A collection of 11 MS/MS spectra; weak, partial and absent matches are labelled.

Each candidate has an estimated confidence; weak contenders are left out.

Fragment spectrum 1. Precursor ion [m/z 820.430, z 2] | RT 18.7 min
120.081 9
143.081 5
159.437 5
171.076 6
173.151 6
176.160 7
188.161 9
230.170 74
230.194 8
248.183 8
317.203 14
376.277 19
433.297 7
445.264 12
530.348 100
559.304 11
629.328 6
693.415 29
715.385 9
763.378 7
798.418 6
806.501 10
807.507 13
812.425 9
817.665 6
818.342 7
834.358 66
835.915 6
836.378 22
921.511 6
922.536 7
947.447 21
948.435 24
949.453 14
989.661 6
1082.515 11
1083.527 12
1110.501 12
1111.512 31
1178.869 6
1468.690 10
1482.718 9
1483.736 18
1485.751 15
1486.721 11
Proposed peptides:
- (tmt)-SQNC(cam)DIYPGK(tmt): secure
PTMs: a TMT 6/10/11-plex tag on the N-terminus, carbamidomethylation on C4 and a TMT 6/10/11-plex tag on K10; Matched intensity: 57%; Backbone bonds with an ion: 9 of 9; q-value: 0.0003; Source protein: Kininogen-1 (KNG1, P01042); Protein positions: 245-254; Residues the ladder does not order: none
Peak assignments: 530.348 [y3]; 230.170 [whole tag]; 834.358 [b5]; 693.415 [y4]; 947.447 [b6]; 376.277 [y1]; 317.203 [b1]; 1083.527 [a7 isotope]; 445.264 [b2]; 1110.501 [b7]; 1082.515 [a7]; 559.304 [b3]; 806.501 [y5]; 433.297 [y2]; 921.511 [y6]

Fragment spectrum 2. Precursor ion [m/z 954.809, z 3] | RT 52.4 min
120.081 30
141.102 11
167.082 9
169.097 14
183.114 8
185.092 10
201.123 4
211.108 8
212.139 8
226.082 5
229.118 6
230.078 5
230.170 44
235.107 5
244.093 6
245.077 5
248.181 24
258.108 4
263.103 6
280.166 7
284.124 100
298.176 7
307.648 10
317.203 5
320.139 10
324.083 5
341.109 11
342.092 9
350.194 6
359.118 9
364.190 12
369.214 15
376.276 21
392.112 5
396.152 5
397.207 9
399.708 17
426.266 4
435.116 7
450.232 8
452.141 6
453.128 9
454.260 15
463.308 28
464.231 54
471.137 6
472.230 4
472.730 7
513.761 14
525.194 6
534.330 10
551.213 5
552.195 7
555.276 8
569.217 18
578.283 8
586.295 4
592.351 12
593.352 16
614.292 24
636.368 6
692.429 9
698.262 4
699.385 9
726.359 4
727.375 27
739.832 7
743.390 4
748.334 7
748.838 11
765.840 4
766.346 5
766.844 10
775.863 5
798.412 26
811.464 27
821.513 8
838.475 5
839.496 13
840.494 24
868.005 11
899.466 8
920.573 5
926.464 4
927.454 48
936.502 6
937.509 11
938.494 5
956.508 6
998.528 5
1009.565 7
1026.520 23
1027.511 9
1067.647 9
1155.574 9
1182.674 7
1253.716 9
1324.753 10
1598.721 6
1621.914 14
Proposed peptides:
- (tmt)-HSSWSEGEEHGYSSGHSRGTVK(tmt) at M+3: outside chance
Peak assignments: 230.170 [whole tag]; 727.375 [b4]; 376.276 [y1]; 454.260 [b2]; 364.190 [b4^2+]; 472.730 [b6^2+ isotope]; 472.230 [b6^2+]; 426.266 [a2]

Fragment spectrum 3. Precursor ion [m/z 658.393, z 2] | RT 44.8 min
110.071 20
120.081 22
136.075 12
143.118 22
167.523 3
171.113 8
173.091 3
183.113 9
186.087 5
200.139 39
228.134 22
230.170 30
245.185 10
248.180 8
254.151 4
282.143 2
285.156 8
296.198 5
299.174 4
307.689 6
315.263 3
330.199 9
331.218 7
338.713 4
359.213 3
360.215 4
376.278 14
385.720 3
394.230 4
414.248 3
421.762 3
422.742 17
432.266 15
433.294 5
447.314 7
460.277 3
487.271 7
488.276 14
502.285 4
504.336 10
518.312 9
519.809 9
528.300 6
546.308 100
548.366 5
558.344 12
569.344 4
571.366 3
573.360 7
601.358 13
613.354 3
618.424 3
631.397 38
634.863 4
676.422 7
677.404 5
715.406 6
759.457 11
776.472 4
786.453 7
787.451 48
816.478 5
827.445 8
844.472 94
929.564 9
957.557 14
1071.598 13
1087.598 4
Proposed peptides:
- (tmt)-TTNIQGINLL: secure
PTMs: a TMT 6/10/11-plex tag on the N-terminus; Matched intensity: 47%; Backbone bonds with an ion: 7 of 9; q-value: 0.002; Residues the ladder does not order: I4-Q5
Peak assignments: 546.308 [b3]; 844.472 [b6]; 787.451 [b5]; 230.170 [whole tag]; 432.266 [b2]; 957.557 [b7]; 1071.598 [b8]; 759.457 [a5]; 245.185 [y2]; 929.564 [a7]; 518.312 [a3]; 285.156 [GIN internal]; 827.445 [b6-17]; 331.218 [b1]; 528.300 [b3-18]; 816.478 [a6]; 299.174 [IQG internal]

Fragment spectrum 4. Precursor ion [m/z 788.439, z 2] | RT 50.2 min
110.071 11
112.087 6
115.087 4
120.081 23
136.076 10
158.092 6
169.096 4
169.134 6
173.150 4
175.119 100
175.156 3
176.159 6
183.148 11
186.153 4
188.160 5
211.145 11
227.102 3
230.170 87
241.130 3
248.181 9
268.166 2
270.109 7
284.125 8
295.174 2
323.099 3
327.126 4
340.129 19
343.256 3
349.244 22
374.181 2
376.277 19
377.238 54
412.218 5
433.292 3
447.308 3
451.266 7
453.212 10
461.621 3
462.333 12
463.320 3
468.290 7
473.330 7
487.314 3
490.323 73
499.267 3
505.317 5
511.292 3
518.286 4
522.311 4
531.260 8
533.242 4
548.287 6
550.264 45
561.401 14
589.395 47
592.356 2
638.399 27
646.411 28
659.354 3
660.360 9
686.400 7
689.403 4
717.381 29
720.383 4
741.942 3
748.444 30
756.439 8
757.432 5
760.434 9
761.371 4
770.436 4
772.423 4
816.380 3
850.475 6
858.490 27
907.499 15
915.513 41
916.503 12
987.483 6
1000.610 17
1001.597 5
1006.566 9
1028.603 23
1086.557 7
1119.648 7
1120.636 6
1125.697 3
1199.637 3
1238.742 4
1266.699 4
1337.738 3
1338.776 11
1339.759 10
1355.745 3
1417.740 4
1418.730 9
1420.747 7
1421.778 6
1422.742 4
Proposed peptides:
- (tmt)-FLVGPDGIPIM(diox)R: probable
PTMs: a TMT 6/10/11-plex tag on the N-terminus and dioxidation on M11; Matched intensity: 54%; Backbone bonds with an ion: 9 of 11; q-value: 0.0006; Source protein: Glutathione peroxidase 3 (GPX3, P22352); Protein positions: 186-197; Residues the ladder does not order: P5-D6, P9-I10
Peak assignments: 175.119 [y1]; 230.170 [whole tag]; 490.323 [b2]; 377.238 [b1]; 589.395 [b3]; 915.513 [b7]; 646.411 [b4]; 858.490 [b6]; 120.081 [imm F]; 1028.603 [b8]; 349.244 [a1]; 561.401 [a3]; 462.333 [a2]; 183.148 [IP-28 internal]; 211.145 [IP internal]; 531.260 [y4-17]; 1086.557 [y10]; 270.109 [GPD internal]; 158.092 [y1-17]; 112.087 [imm R-17]; 548.287 [y4]; 987.483 [y9]; 1238.742 [b10]; 1199.637 [y11]; 816.380 [y7-17]; 268.166 [GIP internal]

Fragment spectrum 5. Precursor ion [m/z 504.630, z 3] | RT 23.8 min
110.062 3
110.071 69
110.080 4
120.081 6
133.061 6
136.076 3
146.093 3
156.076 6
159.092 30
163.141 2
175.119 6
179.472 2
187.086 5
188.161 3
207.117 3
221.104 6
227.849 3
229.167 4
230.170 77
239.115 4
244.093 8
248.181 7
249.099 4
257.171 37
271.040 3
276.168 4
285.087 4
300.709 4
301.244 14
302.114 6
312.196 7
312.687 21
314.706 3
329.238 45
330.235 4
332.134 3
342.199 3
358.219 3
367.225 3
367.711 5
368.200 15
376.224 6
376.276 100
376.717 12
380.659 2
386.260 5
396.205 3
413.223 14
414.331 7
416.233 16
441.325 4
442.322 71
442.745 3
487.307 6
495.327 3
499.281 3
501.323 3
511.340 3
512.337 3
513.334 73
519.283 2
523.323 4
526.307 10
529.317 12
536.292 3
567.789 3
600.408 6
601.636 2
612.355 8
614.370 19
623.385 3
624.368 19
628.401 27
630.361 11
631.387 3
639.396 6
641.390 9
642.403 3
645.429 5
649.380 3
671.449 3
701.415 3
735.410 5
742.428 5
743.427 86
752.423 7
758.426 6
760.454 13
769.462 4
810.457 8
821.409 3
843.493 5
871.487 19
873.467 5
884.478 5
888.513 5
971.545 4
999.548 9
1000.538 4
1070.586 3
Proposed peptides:
- (tmt)-VLWDQQHK(tmt): secure
PTMs: a TMT 6/10/11-plex tag on the N-terminus and a TMT 6/10/11-plex tag on K8; Matched intensity: 68%; Backbone bonds with an ion: 7 of 7; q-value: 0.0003; Source protein: Plasma protease C1 inhibitor (SERPING1, P05155); Protein positions: 480-487; Residues the ladder does not order: none
Peak assignments: 376.276 [y1]; 743.427 [b4]; 230.170 [whole tag]; 513.334 [y2]; 442.322 [b2]; 110.071 [imm H]; 329.238 [b1]; 257.171 [y2^2+]; 159.092 [imm W]; 628.401 [b3]; 312.687 [y3-17^2+]; 871.487 [b5]; 624.368 [y3-17]; 301.244 [a1]; 376.717 [y4-17^2+]; 999.548 [b6]; 641.390 [y3]; 244.093 [DQ internal]; 752.423 [y4-17]; 414.331 [a2]; 600.408 [a3]; 302.114 [WD internal]; 884.478 [y5]; 843.493 [a5]; 971.545 [a6]; 495.327 [y2-18]; 623.385 [y3-18]; 442.745 [y5^2+]

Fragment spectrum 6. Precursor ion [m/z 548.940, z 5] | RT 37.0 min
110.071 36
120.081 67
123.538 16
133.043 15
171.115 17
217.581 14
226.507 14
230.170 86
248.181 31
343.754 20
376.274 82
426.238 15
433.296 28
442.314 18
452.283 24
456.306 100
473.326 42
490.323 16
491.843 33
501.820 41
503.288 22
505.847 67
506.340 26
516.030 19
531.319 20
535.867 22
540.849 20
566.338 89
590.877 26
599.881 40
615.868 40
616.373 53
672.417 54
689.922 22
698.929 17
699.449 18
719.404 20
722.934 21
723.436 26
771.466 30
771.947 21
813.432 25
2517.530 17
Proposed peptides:
- (tmt)-K(tmt)VPQVSTPTLVEVSRNLGK(tmt) at M+1: secure
PTMs: a TMT 6/10/11-plex tag on the N-terminus, a TMT 6/10/11-plex tag on K1 and a TMT 6/10/11-plex tag on K19; Matched intensity: 62%; Backbone bonds with an ion: 12 of 18; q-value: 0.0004; Source protein: Albumin (ALB, P02768); Protein positions: 438-456; Residues the ladder does not order: K1-V2, P3-Q4, S6-T7, S14-L17
Peak assignments: 456.306 [b4^2+]; 566.338 [y8^2+]; 230.170 [whole tag]; 376.274 [y1]; 505.847 [b5^2+]; 672.417 [y10^2+]; 616.373 [y9^2+ isotope]; 501.820 [y7^2+]; 599.881 [b7^2+]; 615.868 [y9^2+]; 771.466 [y12^2+]; 433.296 [y2]; 723.436 [y11^2+ isotope]; 590.877 [b7-18^2+]; 452.283 [y6^2+]; 689.922 [b9-18^2+]; 722.934 [y11^2+]; 540.849 [b6-17^2+]; 343.754 [b2^2+]; 698.929 [b9^2+]

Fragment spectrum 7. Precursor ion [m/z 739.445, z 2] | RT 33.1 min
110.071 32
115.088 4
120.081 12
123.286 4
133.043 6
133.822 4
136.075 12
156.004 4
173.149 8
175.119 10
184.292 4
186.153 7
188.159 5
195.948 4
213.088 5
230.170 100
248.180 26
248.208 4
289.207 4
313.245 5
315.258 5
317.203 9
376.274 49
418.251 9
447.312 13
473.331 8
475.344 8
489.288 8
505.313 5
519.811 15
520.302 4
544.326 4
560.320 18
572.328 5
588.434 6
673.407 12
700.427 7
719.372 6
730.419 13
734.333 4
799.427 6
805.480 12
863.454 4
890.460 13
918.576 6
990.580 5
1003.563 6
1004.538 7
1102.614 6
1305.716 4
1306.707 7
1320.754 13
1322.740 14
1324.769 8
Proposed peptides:
- (tmt)-STAALGC(cam)LVK(tmt): secure
PTMs: a TMT 6/10/11-plex tag on the N-terminus, carbamidomethylation on C7 and a TMT 6/10/11-plex tag on K10; Matched intensity: 48%; Backbone bonds with an ion: 9 of 9; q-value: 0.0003; Residues the ladder does not order: none
Peak assignments: 230.170 [whole tag]; 376.274 [y1]; 560.320 [b4]; 730.419 [b6]; 890.460 [b7]; 805.480 [y5]; 673.407 [b5]; 317.203 [b1]; 418.251 [b2]; 489.288 [b3]; 475.344 [y2]; 133.043 [imm C(cam)]; 918.576 [y6]; 588.434 [y3]; 1102.614 [b9]; 289.207 [a1]

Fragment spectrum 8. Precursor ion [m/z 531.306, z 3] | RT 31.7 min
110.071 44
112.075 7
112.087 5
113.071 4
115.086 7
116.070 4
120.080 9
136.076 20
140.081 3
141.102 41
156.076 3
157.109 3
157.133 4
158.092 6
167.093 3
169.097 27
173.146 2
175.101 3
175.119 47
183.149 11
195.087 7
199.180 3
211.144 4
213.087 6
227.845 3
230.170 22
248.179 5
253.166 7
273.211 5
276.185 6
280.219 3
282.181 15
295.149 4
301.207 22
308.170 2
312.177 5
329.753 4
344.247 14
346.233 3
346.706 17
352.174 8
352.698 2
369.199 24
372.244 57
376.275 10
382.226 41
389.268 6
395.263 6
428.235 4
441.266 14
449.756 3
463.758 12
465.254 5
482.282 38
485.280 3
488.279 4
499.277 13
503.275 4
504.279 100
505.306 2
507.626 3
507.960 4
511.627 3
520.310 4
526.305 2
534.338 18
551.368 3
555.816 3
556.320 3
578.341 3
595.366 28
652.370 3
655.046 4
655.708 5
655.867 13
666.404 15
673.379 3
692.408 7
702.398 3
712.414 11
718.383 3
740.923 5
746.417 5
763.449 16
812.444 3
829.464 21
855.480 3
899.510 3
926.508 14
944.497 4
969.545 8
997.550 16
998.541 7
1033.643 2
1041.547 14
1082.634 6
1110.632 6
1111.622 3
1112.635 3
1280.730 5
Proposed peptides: unassigned

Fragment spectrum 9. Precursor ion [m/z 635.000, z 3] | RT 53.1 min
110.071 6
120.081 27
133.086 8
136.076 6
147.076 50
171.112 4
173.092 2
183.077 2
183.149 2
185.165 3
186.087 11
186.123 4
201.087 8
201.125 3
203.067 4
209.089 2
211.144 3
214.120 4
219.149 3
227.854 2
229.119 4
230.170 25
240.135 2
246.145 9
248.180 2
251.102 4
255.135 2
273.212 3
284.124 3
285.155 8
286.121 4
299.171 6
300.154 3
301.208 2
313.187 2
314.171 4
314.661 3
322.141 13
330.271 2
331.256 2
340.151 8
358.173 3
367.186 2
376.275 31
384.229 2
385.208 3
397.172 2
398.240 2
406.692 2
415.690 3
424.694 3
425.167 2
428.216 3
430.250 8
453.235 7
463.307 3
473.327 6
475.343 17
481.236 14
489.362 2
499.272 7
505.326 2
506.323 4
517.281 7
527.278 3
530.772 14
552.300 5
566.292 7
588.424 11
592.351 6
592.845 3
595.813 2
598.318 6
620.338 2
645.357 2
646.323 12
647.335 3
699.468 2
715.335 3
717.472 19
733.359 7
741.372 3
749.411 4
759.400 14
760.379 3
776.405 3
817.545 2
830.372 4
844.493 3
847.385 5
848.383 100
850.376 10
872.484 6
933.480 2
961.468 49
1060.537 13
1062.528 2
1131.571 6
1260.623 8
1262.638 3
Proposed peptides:
- (tmt)-AESESDLVAEIANVVQ: secure
PTMs: a TMT 6/10/11-plex tag on the N-terminus; Matched intensity: 46%; Backbone bonds with an ion: 12 of 15; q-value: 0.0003; Source protein: Peptidyl-glycine alpha-amidating monooxygenase (PAM, P19021); Protein positions: 416-431; Residues the ladder does not order: I11-V14
Peak assignments: 848.383 [b6]; 147.076 [y1]; 961.468 [b7]; 230.170 [whole tag]; 1060.537 [b8]; 646.323 [b4]; 246.145 [y2]; 285.155 [ANV internal]; 1260.623 [b10]; 430.250 [b2]; 517.281 [b3]; 733.359 [b5]; 499.272 [b3-18]; 1131.571 [b9]; 299.171 [IAN internal]; 314.171 [AEI internal]; 830.372 [b6-18]; 229.119 [y2-17]; 300.154 [VAE internal]; 428.216 [EIAN internal]; 385.208 [AEIA internal]; 273.212 [a1]; 398.240 [IANV internal]; 313.187 [NVV internal]; 301.208 [b1]

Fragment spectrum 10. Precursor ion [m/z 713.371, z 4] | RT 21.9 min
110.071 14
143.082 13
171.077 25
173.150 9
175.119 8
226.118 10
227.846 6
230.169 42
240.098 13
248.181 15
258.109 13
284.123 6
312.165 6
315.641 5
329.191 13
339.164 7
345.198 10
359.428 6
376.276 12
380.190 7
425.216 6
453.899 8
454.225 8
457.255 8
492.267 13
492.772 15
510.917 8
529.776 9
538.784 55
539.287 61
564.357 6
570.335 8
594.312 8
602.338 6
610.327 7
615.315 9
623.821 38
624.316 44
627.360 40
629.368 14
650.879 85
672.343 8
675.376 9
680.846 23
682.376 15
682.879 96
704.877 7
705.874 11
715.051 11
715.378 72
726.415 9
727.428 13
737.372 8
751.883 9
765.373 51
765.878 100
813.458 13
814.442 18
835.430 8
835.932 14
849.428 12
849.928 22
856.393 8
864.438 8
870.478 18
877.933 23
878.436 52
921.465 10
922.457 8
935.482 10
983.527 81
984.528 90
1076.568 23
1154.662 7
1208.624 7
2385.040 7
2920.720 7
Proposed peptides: none found

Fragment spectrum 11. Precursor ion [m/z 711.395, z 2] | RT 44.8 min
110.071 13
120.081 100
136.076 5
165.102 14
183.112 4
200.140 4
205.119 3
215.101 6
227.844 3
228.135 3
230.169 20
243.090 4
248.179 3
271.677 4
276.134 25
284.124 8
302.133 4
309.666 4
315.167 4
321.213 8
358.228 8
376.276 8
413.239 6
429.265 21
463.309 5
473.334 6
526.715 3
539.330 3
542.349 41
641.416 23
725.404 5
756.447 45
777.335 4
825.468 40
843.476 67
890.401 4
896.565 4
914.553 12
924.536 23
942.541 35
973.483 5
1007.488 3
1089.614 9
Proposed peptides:
- (tmt)-QALVDSVFQVS: secure
PTMs: a TMT 6/10/11-plex tag on the N-terminus; Matched intensity: 81%; Backbone bonds with an ion: 9 of 10; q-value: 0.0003; Source protein: Retinol-binding protein 3 (RBP3, P10745); Protein positions: 423-433; Residues the ladder does not order: V10-S11
Peak assignments: 120.081 [imm F]; 843.476 [b6]; 756.447 [b5]; 542.349 [b3]; 825.468 [b6-18]; 942.541 [b7]; 276.134 [FQ internal]; 924.536 [b7-18]; 641.416 [b4]; 429.265 [b2]; 230.169 [whole tag]; 914.553 [a7]; 1089.614 [b8]; 358.228 [b1]; 284.124 [VDS-18 internal]; 215.101 [VD internal]; 200.140 [QV-28 internal]; 302.133 [VDS internal]; 315.167 [y3-18]; 228.135 [QV internal]; 205.119 [y2]

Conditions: Origin (species): Homo sapiens. Experimental condition: material: vitreous humor. The peptides come from proteins digested with trypsin. Spectra were recorded on Orbitrap Exploris 480 using HCD fragmentation.